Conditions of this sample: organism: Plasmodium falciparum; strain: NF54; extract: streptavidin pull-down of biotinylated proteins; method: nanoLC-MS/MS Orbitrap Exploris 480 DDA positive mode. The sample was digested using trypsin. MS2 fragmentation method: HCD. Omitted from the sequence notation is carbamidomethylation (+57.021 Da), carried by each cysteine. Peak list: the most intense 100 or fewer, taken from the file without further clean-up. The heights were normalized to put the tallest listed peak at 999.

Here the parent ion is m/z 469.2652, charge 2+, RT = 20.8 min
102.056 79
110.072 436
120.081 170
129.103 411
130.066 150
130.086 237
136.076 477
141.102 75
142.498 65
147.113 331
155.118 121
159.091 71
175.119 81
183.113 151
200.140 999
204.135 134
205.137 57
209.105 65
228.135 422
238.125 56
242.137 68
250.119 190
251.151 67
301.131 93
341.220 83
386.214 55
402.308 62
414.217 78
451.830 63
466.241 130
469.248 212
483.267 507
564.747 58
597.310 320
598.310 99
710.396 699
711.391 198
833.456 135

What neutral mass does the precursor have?
The expression (m/z − 1.00728) × 2 evaluates to 936.516 Da.

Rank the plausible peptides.
NILNPPNR, probability 99%

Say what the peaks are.
* 175.119 = y(1)
* 200.140 = a(2)
* 228.135 = b(2)
* 242.137 = y(4)++
* 341.220 = b(3)
* 386.214 = y(3)
* 466.241 = y(4)-NH3
* 483.267 = y(4)
* 597.310 = y(5)
* 598.310 = y(5) isotope
* 710.396 = y(6)